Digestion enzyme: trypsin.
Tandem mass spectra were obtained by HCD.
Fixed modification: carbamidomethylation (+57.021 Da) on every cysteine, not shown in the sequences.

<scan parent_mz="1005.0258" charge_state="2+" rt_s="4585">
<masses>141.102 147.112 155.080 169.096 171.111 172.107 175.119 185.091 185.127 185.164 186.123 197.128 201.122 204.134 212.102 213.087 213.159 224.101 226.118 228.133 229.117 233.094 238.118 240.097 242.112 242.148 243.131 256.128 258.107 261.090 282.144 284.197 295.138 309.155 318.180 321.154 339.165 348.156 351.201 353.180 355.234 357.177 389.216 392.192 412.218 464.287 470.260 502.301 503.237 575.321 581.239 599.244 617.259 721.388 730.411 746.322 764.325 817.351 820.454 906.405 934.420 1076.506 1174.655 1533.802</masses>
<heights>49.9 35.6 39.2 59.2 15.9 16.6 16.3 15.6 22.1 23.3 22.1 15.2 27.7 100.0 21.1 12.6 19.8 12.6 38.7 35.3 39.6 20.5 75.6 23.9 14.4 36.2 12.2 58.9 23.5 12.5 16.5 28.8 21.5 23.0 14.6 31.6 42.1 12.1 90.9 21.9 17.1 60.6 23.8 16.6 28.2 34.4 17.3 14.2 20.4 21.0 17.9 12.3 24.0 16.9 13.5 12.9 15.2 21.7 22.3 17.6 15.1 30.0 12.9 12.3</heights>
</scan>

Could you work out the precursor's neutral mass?
(m/z − 1.00728) × 2 = 2008.037 Da.

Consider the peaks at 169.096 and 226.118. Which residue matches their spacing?
The gap comes to 57.022. The residue that fits is glycine (G), residue mass 57.021.

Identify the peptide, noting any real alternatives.
APGTTMEFAVAIVEQLFGK, confident, 99%

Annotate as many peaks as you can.
- 141.102: a2
- 147.112: y1
- 169.096: b2
- 186.123: y2-H2O
- 204.134: y2
- 226.118: b3
- 238.118: int PGT-H2O
- 242.148: int AVA
- 256.128: int PGT
- 284.197: int VAI
- 309.155: b4-H2O
- 318.180: int FAV
- 339.165: int VEQ-H2O
- 348.156: int EFA
- 351.201: y3
- 355.234: int AVAI
- 357.177: int VEQ
- 389.216: int QLF
- 464.287: y4
- 470.260: int IVEQ
- 575.321: y5-NH3
- 617.259: int PGTTME
- 721.388: y6
- 817.351: b8-H2O
- 820.454: y7
- 906.405: b9
- 1076.506: b11

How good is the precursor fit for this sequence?
Taking 1005.0243 as the calculated m/z, the error equals +1.5 ppm.